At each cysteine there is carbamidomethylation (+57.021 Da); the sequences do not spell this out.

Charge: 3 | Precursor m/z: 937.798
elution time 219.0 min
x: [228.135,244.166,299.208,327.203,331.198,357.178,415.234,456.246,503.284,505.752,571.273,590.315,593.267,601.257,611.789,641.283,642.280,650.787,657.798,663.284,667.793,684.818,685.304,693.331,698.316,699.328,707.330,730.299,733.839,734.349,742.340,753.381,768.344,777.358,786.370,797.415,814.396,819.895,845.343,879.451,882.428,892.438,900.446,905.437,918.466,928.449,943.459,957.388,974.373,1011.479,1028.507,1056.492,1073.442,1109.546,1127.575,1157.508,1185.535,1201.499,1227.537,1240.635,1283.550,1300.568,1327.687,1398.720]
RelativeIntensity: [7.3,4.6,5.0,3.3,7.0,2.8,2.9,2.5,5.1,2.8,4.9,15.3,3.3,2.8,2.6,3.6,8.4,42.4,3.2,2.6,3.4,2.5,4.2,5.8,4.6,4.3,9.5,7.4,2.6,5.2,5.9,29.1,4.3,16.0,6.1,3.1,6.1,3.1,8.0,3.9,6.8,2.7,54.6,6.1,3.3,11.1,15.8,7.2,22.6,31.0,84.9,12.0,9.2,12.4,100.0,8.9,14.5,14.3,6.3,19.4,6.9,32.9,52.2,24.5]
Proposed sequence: VGAVEDKDNQEDLASLVQFYSTASPK, very strong
Modified residues: none
Molecular formula: C122H191N31O45
Matched intensity: 72%
Bond coverage: 19 of 25
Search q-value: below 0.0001
Neutral mass: 2810.372 Da
What each peak is: 1127.575 y10, 1028.507 y9, 900.446 y8, 1327.687 y12, 650.787 b12^2, 1300.568 b12, 1011.479 y9-17, 753.381 y7, 1398.720 y13, 777.358 b15-18^2, 590.315 y6, 1185.535 b11, 1056.492 b10, 707.330 b13^2, 642.280 b12-17^2, 228.135 b3, 331.198 y3, 1283.550 b12-17, 814.396 b8, 786.370 b15^2, 503.284 y5, 299.208 a4, 571.273 b6, 244.166 y2, 327.203 b4, 505.752 y9-18^2, 357.178 int(GAVE), 892.438 b17^2, 733.839 b14-18^2, 456.246 b5

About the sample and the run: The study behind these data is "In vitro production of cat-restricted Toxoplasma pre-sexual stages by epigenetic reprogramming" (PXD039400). The study's record names Homo sapiens and Toxoplasma gondii RH. Conditions of this sample: strain: RH AP2XII-1 mAID / AP2XI-2 mAID; material: infected human foreskin fibroblast cells; genotype: AP2XII-1 and AP2XI-2 conditional double knockdown (auxin-inducible degron); treatment: indole-3-acetic acid (AP2 depletion); time: 48 h; medium: DMEM with 10% fetal bovine serum. The protease used was trypsin. These spectra were measured on Q Exactive HF.